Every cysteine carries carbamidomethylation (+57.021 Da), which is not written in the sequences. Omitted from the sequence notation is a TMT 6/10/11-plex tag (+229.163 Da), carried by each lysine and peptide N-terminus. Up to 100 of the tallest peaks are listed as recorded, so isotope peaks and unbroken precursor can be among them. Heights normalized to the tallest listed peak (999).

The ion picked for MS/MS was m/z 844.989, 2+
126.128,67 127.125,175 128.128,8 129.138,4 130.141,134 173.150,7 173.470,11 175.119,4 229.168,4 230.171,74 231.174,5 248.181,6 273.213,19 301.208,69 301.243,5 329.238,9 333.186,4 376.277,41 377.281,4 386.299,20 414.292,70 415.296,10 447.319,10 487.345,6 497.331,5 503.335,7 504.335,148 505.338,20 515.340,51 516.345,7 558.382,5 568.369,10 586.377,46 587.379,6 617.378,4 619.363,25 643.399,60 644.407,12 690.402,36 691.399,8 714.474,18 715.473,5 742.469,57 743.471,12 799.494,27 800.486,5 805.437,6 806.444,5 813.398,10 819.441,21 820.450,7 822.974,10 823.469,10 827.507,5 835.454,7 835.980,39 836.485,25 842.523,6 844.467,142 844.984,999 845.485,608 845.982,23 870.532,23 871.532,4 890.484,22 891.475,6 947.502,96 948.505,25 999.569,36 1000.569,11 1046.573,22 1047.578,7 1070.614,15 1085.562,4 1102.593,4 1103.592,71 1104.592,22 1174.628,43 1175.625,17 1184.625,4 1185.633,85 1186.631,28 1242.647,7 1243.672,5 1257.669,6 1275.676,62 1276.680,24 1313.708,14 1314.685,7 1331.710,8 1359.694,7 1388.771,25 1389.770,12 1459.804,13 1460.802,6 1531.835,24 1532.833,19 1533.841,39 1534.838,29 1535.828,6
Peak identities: 376.277 -> y_1+, 447.319 -> y_2+, 504.335 -> y_3+, 619.363 -> y_4+, 690.402 -> y_5+, 819.441 -> y_6+, 890.484 -> y_7+, 947.502 -> y_8+, 1046.573 -> y_9+, 1103.592 -> y_10+, 1174.628 -> y_11+, 1275.676 -> y_12+, 1388.771 -> y_13+, 301.208 -> b_1+, 414.292 -> b_2+, 515.340 -> b_3+, 586.377 -> b_4+, 643.399 -> b_5+, 742.469 -> b_6+, 799.494 -> b_7+, 870.532 -> b_8+, 999.569 -> b_9+, 1070.614 -> b_10+, 1185.633 -> b_11+, 1242.647 -> b_12+, 1257.669 -> y_12-H2O+, 497.331 -> b_3-H2O+, 568.369 -> b_4-H2O+, 273.213 -> a_1+, 386.299 -> a_2+, 487.345 -> a_3+, 558.382 -> a_4+, 714.474 -> a_6+, 835.980 -> precursor-H2O++, 844.984 -> precursor++, 230.171 -> intact tag, 126.128 -> reporter, 127.125 -> reporter, 128.128 -> reporter, 129.138 -> reporter, 130.141 -> reporter, 231.174 -> intact tag 13C, 377.281 -> y_1+ 13C, 415.296 -> b_2+ 13C, 505.338 -> y_3+ 13C, 516.345 -> b_3+ 13C, 587.379 -> b_4+ 13C, 644.407 -> b_5+ 13C, 691.399 -> y_5+ 13C, 715.473 -> a_6+ 13C, 743.471 -> b_6+ 13C, 820.450 -> y_6+ 13C, 836.485 -> precursor-H2O++ 13C, 845.485 -> precursor++ 13C, 845.982 -> precursor++ 13C2, 871.532 -> b_8+ 13C, 948.505 -> y_8+ 13C, 1000.569 -> b_9+ 13C, 1047.578 -> y_9+ 13C, 1104.592 -> y_10+ 13C, 1175.625 -> y_11+ 13C, 1186.631 -> b_11+ 13C, 1276.680 -> y_12+ 13C, 1389.770 -> y_13+ 13C
Rank 1: AITAGVGAEADGAK
Assignment confidence: 0.90
Mods: only the fixed ones
Chemical formula: C67[13C]8H127N17[15N]2O24
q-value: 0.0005
Protein: Uncharacterized protein (CHLRE_04g215250v5, A0A2K3DTS5)
Neutral mass: 1687.963 Da

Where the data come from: The sample is from Chlamydomonas reinhardtii. The digest was prepared with trypsin. Mass spectrometer Orbitrap Fusion, fragmentation HCD.